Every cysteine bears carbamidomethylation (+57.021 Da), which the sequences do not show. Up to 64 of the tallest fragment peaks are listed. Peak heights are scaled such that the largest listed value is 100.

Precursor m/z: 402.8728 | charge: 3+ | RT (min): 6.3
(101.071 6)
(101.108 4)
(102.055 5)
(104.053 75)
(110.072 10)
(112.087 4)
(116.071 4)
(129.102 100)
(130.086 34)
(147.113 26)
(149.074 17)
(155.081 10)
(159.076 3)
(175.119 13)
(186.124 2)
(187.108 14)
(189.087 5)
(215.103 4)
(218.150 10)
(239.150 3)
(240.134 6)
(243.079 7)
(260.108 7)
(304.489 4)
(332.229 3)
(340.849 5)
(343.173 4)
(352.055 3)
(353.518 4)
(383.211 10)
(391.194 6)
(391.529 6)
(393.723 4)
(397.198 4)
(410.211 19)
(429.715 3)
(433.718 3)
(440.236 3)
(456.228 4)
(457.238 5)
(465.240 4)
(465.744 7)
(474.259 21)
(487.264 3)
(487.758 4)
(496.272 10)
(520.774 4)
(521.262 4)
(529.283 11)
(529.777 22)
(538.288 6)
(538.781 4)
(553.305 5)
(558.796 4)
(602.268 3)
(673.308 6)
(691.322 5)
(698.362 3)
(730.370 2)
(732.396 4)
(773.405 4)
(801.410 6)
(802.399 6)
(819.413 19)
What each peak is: 147.113 y1, 218.150 y2, 819.413 y7, 410.211 y7²⁺, 474.259 y8²⁺, 538.288 y9²⁺, 260.108 b2, 730.370 b6, 429.715 b7²⁺, 129.102 y1-H2O, 130.086 y1-NH3, 801.410 y7-H2O, 465.744 y8-NH3²⁺, 529.283 y9-H2O²⁺, 529.777 y9-NH3²⁺, 243.079 b2-NH3, 397.198 p-NH3³⁺, 186.124 internal KG, 343.173 internal GER, 101.071 Q immonium, 101.108 K immonium, 102.055 E immonium, 104.053 M immonium, 112.087 R-NH3 immonium
Hits:
1. MQKGERQMAK (secure, 99%)
Theoretical neutral mass: 1205.6009 Da
Share of listed intensity explained: 65%
Bond coverage: 7 of 9
Protein match: Outer dense fiber protein 2 (ODF2, Q5BJF6)
Taxon: Homo sapiens

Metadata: Material from Homo sapiens was analysed. Sample conditions: material: ejaculated spermatozoa. The digestion used trypsin. The fragmentation method was HCD.